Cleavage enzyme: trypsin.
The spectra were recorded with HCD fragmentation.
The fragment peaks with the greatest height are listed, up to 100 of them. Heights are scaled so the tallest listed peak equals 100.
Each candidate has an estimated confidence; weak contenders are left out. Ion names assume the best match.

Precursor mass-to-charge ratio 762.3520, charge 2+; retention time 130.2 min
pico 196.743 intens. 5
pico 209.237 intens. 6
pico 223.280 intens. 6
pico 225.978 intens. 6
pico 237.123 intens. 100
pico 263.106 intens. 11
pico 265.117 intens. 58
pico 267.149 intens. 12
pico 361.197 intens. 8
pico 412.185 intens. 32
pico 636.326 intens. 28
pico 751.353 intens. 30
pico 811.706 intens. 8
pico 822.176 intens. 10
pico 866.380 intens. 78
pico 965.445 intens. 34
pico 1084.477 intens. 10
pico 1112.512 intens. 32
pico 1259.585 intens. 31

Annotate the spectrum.
y2+ at 361.197, y4+ at 636.326, y5+ at 751.353, y6+ at 866.380, y7+ at 965.445, y8+ at 1112.512, y9+ at 1259.585, b2+ at 265.117, b3+ at 412.185, a2+ at 237.123

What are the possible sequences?
TYFFVN(deam)DQFWR
Match probability: 99%

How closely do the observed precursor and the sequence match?
Referenced to the computed m/z of 762.3513, the error is +0.9 ppm.